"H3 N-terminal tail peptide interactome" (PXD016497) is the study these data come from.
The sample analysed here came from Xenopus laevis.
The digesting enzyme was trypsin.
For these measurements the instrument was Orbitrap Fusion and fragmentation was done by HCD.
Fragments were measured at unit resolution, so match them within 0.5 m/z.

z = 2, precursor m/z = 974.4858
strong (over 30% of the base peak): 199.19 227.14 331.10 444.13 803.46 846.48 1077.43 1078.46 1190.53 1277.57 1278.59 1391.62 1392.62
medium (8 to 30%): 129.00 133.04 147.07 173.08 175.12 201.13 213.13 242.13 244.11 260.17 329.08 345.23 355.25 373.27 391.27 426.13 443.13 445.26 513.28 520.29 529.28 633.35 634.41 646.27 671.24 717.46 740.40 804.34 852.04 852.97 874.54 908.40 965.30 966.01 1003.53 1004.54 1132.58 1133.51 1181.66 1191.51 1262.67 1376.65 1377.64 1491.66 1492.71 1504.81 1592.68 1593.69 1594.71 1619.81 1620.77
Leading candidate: ISGADINSICQEAGMLAVR, probability 99%
Elemental formula: C80H138N24O28S2 | Matched intensity: 51% | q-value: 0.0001 | Neutral mass: 1946.957 Da
Marked peaks:
y1: 175.12
y3: 345.23
y6: 646.27
y7: 717.46
y8: 846.48
y10: 1077.43
y11: 1190.53
y12: 1277.57
y13: 1391.62
y14: 1504.81
y15: 1619.81
y17^2+: 874.54
b2: 201.13
b4: 329.08
b5: 444.13
b7: 671.24
b5-H2O: 426.13
b8-H2O: 740.40
a2: 173.08
a6: 529.28
parent-H2O^2+: 965.30
b5 13C: 445.26
y10 13C: 1078.46
y11 13C: 1191.51
y12 13C: 1278.59
y13 13C: 1392.62
y15 13C: 1620.77